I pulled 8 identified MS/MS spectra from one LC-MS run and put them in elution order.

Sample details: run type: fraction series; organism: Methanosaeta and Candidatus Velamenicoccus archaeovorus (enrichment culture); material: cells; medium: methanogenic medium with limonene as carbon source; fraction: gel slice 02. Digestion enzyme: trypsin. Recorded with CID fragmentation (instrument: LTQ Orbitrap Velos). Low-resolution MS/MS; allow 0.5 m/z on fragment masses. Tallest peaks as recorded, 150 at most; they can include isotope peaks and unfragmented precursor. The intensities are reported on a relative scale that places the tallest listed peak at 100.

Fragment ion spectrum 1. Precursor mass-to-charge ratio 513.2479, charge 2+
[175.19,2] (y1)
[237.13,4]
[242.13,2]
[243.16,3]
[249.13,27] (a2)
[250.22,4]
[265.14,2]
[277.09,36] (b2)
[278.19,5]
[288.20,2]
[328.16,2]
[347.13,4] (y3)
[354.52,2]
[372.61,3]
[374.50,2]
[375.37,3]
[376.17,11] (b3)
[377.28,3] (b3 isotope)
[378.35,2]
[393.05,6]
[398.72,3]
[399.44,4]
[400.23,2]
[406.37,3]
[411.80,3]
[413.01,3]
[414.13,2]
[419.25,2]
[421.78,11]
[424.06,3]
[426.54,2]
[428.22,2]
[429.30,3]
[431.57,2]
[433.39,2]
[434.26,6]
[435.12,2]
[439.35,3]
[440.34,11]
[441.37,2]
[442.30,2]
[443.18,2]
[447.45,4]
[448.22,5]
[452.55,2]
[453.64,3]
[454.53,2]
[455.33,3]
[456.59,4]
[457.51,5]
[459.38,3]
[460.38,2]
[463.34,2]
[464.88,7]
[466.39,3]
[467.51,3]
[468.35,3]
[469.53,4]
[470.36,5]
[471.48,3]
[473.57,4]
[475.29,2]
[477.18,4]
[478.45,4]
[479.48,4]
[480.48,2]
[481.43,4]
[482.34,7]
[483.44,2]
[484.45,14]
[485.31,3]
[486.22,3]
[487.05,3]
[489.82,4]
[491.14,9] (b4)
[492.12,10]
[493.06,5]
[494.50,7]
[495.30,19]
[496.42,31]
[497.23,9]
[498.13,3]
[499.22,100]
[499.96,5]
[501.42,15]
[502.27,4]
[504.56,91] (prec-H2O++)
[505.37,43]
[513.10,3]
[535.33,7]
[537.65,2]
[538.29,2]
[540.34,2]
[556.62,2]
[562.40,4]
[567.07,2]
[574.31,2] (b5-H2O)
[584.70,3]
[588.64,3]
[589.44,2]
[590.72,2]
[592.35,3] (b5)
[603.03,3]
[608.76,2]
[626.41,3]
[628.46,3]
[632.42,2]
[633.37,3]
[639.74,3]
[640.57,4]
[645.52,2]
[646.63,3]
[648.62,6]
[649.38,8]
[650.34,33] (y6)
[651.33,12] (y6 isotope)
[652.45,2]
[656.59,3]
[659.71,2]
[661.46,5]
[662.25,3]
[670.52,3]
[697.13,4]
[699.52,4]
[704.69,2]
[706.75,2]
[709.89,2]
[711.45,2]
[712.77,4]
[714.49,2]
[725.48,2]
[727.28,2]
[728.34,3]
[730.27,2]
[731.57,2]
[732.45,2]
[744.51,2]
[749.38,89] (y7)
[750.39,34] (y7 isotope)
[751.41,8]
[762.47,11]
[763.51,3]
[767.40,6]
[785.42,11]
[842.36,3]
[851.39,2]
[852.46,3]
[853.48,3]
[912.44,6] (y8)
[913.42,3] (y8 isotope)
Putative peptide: IYVDTSGDR, 98%

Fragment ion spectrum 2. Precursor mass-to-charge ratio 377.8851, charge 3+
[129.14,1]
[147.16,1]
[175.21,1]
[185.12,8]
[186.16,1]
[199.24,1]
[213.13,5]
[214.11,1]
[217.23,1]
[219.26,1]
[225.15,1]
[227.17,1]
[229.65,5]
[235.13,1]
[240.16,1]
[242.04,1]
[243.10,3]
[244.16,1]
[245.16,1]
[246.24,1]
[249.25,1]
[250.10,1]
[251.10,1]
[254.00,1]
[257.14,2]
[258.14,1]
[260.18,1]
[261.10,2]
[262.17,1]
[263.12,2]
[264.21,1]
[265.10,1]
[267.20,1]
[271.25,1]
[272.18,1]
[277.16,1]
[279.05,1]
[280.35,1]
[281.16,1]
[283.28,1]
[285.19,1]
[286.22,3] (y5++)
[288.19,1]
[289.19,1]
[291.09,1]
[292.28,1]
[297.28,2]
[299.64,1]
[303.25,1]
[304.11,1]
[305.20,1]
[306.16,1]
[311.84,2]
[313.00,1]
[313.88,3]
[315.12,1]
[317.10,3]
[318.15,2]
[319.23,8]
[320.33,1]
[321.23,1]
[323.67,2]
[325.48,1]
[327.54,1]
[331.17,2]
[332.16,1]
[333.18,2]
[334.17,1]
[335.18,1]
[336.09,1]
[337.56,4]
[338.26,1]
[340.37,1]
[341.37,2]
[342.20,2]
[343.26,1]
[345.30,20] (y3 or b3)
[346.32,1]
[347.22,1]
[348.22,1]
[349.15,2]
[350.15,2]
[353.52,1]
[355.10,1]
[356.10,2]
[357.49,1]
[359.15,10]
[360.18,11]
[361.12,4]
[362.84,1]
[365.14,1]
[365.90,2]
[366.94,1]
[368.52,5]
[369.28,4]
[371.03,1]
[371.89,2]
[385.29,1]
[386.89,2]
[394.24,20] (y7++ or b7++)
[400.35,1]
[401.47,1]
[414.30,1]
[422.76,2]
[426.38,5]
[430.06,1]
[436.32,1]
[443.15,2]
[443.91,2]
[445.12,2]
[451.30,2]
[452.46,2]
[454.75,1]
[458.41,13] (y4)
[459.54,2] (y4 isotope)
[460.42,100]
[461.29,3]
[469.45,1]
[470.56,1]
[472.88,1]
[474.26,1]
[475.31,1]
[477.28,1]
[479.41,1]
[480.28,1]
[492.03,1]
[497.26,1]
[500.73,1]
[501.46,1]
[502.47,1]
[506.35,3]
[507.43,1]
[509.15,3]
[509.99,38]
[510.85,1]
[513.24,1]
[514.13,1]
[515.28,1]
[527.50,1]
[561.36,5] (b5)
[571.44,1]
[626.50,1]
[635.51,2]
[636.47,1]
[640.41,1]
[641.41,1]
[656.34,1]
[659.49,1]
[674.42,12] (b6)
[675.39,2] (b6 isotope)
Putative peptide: KSESELLGLR, 85%

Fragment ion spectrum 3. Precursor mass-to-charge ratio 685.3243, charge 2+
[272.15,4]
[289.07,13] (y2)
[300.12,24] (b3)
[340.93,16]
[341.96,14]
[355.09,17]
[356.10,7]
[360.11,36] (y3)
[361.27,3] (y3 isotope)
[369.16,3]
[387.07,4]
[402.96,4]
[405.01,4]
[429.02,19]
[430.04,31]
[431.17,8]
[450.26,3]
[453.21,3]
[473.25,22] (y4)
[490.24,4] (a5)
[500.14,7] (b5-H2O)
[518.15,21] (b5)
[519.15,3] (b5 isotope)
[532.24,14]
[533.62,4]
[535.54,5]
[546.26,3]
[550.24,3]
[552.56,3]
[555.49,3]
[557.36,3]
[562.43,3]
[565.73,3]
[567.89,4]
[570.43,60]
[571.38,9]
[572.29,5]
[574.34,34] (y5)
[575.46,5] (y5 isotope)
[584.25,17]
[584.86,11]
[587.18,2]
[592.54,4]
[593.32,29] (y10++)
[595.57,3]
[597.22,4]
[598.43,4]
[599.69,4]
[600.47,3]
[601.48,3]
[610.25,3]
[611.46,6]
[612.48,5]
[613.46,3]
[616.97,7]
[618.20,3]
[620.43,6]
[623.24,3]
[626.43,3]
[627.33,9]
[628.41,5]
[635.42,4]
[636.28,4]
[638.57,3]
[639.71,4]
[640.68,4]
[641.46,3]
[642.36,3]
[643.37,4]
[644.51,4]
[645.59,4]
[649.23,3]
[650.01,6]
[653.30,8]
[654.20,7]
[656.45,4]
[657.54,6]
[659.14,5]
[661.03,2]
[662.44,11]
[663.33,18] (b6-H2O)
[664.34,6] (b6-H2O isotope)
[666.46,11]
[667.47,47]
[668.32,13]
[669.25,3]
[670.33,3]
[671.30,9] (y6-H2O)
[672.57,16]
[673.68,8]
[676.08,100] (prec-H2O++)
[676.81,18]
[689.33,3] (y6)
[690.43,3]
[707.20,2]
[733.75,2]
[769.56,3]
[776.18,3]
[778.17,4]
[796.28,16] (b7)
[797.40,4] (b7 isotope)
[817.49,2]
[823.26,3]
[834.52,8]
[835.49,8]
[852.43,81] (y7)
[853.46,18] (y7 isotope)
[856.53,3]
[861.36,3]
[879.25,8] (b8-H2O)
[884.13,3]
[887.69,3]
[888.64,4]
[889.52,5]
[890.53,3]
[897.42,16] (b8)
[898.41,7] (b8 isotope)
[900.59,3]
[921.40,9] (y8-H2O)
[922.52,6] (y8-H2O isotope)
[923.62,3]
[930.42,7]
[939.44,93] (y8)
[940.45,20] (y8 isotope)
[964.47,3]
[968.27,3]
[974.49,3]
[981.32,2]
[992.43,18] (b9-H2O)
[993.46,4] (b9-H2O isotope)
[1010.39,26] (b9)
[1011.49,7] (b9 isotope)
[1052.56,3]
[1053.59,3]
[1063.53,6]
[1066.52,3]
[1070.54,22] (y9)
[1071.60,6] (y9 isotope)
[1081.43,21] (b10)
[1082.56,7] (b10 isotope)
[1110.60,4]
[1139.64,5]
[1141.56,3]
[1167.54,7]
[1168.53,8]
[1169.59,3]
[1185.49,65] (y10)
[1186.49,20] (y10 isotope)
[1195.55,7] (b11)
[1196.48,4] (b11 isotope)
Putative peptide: AIDMSYDTLANR, 99%

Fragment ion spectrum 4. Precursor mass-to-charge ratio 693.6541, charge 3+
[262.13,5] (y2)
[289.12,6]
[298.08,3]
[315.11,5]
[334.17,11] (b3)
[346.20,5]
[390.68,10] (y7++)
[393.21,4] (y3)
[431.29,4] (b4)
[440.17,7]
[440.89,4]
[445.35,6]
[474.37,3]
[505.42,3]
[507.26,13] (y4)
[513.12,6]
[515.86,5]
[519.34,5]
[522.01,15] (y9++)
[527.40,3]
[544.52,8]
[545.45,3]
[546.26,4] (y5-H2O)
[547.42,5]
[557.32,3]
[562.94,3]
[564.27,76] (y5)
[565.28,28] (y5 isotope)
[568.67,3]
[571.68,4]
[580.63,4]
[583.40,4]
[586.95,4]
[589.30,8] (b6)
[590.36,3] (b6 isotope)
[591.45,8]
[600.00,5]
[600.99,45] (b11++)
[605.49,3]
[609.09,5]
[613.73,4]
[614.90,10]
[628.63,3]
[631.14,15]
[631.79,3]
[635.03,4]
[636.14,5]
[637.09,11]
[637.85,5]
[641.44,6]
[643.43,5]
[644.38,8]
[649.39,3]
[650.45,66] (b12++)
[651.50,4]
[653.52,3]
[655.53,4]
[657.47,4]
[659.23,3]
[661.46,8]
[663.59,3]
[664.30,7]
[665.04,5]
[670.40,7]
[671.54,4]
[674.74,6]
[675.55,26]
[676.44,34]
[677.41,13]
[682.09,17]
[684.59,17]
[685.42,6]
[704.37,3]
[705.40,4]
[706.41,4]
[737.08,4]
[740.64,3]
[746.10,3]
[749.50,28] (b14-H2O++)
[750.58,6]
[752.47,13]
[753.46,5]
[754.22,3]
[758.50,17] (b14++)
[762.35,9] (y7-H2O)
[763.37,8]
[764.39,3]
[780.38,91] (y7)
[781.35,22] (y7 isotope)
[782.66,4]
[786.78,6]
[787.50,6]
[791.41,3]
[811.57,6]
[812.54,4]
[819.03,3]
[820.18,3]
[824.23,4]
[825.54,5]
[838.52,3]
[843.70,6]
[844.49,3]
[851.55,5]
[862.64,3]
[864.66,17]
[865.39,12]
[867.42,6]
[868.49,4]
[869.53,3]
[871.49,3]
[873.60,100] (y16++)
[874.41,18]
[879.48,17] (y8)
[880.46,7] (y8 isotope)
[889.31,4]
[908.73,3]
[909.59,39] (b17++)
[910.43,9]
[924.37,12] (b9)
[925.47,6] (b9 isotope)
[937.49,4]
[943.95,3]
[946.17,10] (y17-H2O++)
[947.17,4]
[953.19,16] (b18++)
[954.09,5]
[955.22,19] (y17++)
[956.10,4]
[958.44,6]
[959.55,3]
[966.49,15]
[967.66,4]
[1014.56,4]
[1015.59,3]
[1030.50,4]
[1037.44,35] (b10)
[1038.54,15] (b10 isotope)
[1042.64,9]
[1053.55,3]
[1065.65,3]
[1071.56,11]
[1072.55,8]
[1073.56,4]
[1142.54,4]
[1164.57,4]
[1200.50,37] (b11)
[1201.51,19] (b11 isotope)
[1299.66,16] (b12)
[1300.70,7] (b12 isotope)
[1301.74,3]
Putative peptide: AVYPGTGDYIYVSEGNMSR, 99%

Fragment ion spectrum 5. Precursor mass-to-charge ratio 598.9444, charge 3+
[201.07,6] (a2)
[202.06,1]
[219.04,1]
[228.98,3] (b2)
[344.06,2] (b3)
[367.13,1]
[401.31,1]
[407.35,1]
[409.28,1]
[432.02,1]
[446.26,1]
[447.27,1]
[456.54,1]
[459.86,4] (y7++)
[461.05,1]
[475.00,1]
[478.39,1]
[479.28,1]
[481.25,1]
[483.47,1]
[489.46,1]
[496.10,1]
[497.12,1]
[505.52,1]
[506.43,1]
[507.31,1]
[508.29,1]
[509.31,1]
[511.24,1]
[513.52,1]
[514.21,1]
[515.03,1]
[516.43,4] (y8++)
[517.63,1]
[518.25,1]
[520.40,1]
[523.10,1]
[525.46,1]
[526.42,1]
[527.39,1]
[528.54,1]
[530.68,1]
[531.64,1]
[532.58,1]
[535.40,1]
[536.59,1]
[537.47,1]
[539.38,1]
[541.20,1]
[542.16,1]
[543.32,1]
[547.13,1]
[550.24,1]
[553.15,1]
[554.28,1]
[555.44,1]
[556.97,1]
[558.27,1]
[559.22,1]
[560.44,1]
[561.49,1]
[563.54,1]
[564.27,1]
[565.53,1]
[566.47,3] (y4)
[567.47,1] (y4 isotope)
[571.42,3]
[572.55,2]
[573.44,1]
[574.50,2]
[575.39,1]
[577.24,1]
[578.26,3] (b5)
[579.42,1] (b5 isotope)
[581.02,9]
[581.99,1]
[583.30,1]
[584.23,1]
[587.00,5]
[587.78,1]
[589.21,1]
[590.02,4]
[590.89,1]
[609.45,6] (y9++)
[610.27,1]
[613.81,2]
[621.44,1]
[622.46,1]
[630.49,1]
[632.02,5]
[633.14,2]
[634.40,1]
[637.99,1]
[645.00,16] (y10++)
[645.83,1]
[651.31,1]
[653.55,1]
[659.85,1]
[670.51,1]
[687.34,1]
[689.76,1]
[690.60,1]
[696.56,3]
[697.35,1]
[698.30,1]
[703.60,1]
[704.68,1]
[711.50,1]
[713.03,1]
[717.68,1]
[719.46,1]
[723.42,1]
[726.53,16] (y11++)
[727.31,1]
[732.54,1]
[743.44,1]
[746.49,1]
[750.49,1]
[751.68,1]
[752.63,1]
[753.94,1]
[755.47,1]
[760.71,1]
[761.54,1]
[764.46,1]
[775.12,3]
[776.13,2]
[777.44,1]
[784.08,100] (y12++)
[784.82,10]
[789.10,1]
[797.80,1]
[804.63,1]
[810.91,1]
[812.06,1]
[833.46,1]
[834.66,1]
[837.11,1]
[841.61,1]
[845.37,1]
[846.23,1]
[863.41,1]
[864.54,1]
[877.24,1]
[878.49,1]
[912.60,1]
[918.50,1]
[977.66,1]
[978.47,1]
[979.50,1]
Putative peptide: DIDYAWITNHYNNR, 99%

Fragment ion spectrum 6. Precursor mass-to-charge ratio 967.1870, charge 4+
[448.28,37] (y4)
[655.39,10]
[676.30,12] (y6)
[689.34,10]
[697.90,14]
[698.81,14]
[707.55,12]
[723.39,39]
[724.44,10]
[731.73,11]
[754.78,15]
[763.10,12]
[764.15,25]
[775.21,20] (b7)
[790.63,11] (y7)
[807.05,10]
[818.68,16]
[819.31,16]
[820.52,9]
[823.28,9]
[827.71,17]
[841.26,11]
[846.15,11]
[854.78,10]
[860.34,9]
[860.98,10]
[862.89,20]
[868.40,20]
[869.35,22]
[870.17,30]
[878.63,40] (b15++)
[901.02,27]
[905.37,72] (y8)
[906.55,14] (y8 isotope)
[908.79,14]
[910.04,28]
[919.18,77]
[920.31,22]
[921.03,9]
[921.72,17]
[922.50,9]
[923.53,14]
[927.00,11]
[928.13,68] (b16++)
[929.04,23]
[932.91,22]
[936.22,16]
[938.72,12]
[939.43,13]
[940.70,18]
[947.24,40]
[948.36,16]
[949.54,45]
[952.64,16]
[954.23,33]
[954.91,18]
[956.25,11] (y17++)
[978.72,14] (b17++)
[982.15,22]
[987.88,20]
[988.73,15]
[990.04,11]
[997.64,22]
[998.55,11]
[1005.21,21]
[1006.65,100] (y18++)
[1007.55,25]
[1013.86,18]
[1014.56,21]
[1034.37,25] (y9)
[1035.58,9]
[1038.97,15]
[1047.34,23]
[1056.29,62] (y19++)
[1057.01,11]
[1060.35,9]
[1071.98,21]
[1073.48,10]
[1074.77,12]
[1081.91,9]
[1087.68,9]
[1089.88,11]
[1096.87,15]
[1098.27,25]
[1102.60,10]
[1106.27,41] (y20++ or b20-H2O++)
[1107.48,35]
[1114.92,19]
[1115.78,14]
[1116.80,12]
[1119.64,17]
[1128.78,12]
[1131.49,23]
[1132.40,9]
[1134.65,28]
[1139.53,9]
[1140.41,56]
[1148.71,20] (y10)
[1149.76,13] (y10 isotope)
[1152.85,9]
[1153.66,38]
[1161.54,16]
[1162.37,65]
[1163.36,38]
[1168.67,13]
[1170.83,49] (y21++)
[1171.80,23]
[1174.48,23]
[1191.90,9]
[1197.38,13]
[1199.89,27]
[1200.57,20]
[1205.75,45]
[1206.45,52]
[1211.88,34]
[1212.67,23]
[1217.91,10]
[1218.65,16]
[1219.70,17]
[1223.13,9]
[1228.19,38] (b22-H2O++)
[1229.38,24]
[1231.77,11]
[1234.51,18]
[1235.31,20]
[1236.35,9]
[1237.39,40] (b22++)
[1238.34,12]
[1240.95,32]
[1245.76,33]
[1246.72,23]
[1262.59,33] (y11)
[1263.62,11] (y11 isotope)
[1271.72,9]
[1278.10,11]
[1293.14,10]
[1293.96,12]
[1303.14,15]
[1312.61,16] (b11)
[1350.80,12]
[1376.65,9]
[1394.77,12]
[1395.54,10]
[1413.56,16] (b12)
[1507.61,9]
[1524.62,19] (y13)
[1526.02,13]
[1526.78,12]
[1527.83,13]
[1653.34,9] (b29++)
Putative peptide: DVSENTEYDKMTIQTVTADSIMMNNEDNDITLSK, 99%

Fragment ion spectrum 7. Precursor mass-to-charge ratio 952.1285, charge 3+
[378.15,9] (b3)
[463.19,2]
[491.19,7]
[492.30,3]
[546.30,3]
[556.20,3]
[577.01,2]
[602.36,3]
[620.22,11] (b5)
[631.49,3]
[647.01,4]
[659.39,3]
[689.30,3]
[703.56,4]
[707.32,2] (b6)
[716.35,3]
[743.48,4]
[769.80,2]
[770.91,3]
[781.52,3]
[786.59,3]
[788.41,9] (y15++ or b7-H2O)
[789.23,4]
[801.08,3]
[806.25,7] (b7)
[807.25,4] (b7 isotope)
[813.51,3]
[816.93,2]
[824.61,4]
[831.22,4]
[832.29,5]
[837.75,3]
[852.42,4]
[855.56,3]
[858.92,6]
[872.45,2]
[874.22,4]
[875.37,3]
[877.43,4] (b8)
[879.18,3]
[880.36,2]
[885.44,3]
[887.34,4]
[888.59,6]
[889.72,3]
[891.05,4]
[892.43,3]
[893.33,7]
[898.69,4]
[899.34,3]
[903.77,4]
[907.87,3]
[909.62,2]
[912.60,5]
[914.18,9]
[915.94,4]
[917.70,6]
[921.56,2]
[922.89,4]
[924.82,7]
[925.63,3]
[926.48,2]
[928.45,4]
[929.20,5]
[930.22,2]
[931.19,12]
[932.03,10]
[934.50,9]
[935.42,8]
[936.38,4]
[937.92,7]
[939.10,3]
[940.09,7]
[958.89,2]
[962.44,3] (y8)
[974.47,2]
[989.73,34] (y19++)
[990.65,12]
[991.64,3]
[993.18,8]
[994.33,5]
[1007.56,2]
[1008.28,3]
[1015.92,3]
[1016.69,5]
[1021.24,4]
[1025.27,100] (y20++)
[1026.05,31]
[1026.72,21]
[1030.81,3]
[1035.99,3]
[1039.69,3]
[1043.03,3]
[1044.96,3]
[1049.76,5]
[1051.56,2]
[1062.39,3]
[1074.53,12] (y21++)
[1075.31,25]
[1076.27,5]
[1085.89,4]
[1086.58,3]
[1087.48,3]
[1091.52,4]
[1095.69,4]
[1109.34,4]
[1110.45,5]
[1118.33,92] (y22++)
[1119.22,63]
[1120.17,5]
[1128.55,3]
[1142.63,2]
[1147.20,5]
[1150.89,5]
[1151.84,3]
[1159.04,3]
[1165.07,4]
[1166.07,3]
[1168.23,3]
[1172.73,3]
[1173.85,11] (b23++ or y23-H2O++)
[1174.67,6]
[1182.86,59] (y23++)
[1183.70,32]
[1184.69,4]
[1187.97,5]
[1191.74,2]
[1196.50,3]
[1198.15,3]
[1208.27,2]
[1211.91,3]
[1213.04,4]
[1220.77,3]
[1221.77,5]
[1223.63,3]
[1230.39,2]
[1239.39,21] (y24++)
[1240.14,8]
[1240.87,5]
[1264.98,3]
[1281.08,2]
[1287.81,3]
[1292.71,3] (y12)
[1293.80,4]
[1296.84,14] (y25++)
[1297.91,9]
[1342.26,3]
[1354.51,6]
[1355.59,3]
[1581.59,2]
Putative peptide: M[+15.9949]DDLESVASDLSAVLGSVSPIKDM[+15.9949]QSK, 99%

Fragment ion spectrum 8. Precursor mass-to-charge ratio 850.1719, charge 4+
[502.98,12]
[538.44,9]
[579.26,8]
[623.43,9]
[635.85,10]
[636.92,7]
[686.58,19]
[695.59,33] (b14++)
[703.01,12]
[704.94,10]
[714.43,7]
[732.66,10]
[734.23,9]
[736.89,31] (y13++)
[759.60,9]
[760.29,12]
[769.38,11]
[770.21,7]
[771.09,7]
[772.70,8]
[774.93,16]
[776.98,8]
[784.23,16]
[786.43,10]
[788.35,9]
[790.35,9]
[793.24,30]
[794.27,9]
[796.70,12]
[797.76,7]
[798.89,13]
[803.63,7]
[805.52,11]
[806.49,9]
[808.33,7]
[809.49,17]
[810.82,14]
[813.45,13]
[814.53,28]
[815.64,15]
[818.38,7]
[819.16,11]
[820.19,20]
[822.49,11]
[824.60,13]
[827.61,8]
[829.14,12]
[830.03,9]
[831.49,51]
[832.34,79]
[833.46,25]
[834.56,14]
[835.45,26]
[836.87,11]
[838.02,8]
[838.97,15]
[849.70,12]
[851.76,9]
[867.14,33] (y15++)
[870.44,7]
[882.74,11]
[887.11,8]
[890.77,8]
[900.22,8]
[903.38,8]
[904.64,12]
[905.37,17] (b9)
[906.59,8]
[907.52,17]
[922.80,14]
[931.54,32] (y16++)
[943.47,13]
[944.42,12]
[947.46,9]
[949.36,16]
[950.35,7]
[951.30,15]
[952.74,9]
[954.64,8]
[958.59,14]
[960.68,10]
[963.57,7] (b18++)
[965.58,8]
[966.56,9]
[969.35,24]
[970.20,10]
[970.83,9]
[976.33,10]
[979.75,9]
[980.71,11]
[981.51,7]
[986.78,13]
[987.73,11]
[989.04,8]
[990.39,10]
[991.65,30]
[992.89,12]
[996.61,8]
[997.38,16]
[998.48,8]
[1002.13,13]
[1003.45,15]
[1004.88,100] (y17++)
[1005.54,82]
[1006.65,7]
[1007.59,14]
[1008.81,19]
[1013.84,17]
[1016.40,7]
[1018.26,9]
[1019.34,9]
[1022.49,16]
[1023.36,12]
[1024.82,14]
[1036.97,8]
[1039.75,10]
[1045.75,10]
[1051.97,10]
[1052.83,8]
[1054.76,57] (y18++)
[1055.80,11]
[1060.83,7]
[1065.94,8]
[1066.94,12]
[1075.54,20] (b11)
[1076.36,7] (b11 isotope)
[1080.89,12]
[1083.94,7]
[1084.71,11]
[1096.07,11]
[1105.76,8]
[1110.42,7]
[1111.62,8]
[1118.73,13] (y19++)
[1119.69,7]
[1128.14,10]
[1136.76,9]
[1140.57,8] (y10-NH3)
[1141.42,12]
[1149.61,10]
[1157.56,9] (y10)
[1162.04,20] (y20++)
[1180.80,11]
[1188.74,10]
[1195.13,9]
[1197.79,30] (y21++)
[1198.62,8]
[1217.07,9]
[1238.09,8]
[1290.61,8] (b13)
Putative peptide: LGNSEAEGFVASQVFEFLTTIFEEHPSVANK, 90%